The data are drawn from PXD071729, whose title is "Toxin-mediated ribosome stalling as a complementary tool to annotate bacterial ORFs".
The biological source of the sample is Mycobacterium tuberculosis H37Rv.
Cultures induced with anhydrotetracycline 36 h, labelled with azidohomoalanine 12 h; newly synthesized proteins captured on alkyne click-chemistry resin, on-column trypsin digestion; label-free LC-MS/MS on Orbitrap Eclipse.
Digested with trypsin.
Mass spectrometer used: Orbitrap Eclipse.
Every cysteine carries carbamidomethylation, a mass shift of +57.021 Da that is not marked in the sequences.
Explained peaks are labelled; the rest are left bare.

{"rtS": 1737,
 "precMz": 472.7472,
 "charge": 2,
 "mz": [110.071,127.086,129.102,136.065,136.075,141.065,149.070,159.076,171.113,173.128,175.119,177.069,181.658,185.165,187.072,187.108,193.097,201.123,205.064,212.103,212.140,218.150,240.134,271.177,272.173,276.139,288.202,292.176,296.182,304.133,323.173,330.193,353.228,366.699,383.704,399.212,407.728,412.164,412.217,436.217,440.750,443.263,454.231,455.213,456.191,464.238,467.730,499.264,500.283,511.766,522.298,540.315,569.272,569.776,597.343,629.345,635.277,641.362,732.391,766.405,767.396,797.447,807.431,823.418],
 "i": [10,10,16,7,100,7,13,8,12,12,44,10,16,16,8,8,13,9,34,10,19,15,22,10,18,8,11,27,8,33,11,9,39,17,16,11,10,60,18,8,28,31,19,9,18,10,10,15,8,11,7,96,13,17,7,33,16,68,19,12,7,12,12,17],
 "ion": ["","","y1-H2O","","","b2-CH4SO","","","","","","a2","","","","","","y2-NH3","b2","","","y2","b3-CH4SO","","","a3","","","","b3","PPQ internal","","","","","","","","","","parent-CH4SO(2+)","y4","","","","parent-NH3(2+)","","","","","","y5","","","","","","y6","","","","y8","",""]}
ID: M[Oxidation]GVTPPQAK (0.99)
Error: +0.2 ppm | Bond coverage: 6 of 8 | Measured neutral mass: 943.480 Da | Residues the ladder does not order: P6-Q7, A8-K9